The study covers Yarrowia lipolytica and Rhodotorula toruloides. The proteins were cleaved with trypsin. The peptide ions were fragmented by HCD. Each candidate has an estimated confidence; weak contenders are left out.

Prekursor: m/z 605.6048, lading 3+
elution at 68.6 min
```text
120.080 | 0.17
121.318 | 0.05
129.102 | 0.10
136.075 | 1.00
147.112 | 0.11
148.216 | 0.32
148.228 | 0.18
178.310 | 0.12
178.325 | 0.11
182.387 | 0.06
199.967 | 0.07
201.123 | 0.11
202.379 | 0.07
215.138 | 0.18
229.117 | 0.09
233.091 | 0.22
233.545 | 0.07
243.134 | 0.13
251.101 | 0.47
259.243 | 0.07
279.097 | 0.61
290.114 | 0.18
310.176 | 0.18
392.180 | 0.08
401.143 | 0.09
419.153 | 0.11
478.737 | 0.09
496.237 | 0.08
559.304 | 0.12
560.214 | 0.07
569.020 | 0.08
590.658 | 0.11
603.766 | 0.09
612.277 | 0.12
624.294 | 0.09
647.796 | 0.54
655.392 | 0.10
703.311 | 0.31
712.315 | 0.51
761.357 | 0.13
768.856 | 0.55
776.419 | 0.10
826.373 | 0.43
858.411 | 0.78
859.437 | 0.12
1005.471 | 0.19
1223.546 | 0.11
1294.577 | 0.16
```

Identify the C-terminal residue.
K = lysine.

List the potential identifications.
YDLEAW(diox)FPHQGEYK (90%)

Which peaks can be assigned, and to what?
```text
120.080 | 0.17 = imm(F)
121.318 | 0.05 = ?
129.102 | 0.10 = y1-H2O+
136.075 | 1.00 = imm(Y)
147.112 | 0.11 = y1+
148.216 | 0.32 = ?
148.228 | 0.18 = ?
178.310 | 0.12 = ?
178.325 | 0.11 = ?
182.387 | 0.06 = ?
199.967 | 0.07 = ?
201.123 | 0.11 = internal-DL-CO
202.379 | 0.07 = ?
215.138 | 0.18 = internal-LE-CO
229.117 | 0.09 = internal-DL
233.091 | 0.22 = ?
233.545 | 0.07 = ?
243.134 | 0.13 = internal-LE
251.101 | 0.47 = a2+
259.243 | 0.07 = ?
279.097 | 0.61 = b2+
290.114 | 0.18 = internal-AW(diox)
310.176 | 0.18 = y2+
392.180 | 0.08 = b3+
401.143 | 0.09 = internal-EAW(diox)-H2O
419.153 | 0.11 = internal-EAW(diox)
478.737 | 0.09 = ?
496.237 | 0.08 = y4+
559.304 | 0.12 = ?
560.214 | 0.07 = ?
569.020 | 0.08 = ?
590.658 | 0.11 = ?
603.766 | 0.09 = y9-NH3++
612.277 | 0.12 = y9++
624.294 | 0.09 = y5+
647.796 | 0.54 = y10++
655.392 | 0.10 = ?
703.311 | 0.31 = y11-H2O++
712.315 | 0.51 = y11++
761.357 | 0.13 = y6+
768.856 | 0.55 = y12++
776.419 | 0.10 = ?
826.373 | 0.43 = y13++
858.411 | 0.78 = y7+
859.437 | 0.12 = ?
1005.471 | 0.19 = y8+
1223.546 | 0.11 = y9+
1294.577 | 0.16 = y10+
```

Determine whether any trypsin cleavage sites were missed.
None present.